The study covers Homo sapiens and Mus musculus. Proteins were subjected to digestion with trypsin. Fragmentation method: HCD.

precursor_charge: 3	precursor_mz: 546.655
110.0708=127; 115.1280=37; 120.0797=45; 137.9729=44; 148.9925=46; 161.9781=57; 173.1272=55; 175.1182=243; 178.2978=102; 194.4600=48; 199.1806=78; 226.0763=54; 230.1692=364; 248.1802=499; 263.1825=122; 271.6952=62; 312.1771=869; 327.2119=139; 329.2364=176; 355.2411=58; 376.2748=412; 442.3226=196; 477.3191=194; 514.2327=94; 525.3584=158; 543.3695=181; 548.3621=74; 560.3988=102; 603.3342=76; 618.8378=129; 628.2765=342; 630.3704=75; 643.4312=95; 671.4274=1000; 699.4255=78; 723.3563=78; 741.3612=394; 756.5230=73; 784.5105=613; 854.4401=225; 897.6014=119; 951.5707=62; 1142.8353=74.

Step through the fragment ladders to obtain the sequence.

With a charge of 3+, the precursor at m/z 546.655 amounts to 1636.943 Da as a neutral molecule.

For the y series, read from the C-terminus and start from water plus a proton (19.018):
y1 175.1182: +156.1004 = R
y2 312.1771: +137.0589 = H
y4 514.2327: +202.0556 = a gap consistent with D + S
y5 628.2765: +114.0438 = N
y6 741.3612: +113.0847 = L/I
y7 854.4401: +113.0789 = L/I
Delta mass, final y ion to intact peptide (MH+): 783.51 = an unresolved gap

b series from the N-terminal end, starting value H+ (1.007):
b1 329.2364: +328.2291 = V with the terminal +229.16
b2 442.3226: +113.0862 = L/I
b3 543.3695: +101.0469 = T
b4 671.4274: +128.0579 = Q
b5 784.5105: +113.0831 = L/I
b6 897.6014: +113.0909 = L/I

That gives (+229.16)-VLTQLLLN[202.0556 Da]HR; these steps do not settle the rest. Each L may be isoleucine.

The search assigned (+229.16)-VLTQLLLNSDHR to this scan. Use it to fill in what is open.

202.0556: SD, 202.059 by calculation
The peptide's calculated mass is 1636.946 Da.

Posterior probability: 0.99
Peak labels: 671.4274 is b4, 312.1771 is y2, 784.5105 is b5, 741.3612 is y6, 230.1692 is cleaved tag, 628.2765 is y5, 175.1182 is y1, 854.4401 is y7, 442.3226 is b2, 543.3695 is b3, 329.2364 is b1, 525.3584 is b3-H2O, 110.0708 is imm H, 897.6014 is b6, 643.4312 is a4, 514.2327 is y4, 723.3563 is y6-H2O